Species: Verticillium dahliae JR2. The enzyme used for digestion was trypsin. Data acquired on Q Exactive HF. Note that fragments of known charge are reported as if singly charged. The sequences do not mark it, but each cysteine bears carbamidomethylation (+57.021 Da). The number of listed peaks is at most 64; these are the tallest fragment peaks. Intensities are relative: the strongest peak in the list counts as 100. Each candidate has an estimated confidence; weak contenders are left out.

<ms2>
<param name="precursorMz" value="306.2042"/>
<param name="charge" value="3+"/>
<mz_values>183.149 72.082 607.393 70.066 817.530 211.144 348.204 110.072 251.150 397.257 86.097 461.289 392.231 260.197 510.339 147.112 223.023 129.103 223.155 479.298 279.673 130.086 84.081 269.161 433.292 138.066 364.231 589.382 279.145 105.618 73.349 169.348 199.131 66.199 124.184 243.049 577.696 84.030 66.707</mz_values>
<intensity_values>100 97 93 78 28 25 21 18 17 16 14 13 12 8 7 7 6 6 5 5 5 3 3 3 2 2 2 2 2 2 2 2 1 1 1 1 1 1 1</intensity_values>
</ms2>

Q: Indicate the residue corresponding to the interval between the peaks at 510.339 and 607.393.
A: The difference is 97.054, which corresponds to proline (P), residue mass 97.053.

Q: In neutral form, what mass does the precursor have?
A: That works out to 915.591 Da: (m/z − 1.00728) × 3.

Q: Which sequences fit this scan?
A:
1) VPLPLHLK (0.99)

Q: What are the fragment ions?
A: {"Imm-P": 70.066, "Imm-V": 72.082, "Imm-K-NH3": 84.081, "Imm-L/I": 86.097, "Imm-H": 110.072, "y(1)-H2O": 129.103, "y(1)-NH3": 130.086, "y(1)": 147.112, "int. PL-CO": 183.149, "y(3) 2+": 199.131, "int. PL": 211.144, "int. LH-CO": 223.155, "int. LH": 251.150, "y(2)": 260.197, "int. PLH": 348.204, "y(3)": 397.257, "int. LPLH": 461.289, "y(4)": 510.339, "y(5)": 607.393, "y(7)": 817.530}

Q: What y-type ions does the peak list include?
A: y1, y2, y3, y4, y5 and y7.